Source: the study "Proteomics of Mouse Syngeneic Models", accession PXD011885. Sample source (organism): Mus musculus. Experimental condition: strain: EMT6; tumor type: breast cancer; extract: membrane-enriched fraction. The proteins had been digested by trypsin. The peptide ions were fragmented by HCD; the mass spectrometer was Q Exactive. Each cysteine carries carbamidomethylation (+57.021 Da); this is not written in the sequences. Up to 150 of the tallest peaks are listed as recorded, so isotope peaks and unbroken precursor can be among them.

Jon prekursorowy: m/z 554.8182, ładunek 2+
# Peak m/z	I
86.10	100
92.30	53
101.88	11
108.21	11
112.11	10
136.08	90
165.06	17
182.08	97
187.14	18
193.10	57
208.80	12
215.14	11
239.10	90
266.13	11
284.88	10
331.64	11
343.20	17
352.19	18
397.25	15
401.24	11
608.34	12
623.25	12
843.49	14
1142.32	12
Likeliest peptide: TLQTISLLGY
Match probability: 0.99
Monoisotopic mass: 1107.6176 Da; Mass error: +3.8 ppm; Neutral mass: 1107.622 Da; Specificity: one end was not made by the enzyme; Order taken from the database: T1-L2, T4-L7
Identified fragments: immonium L/I 86.10; y1 182.08; y2 239.10; immonium Y 136.08; y3 352.19; a2 187.14; b3 343.20; b2 215.14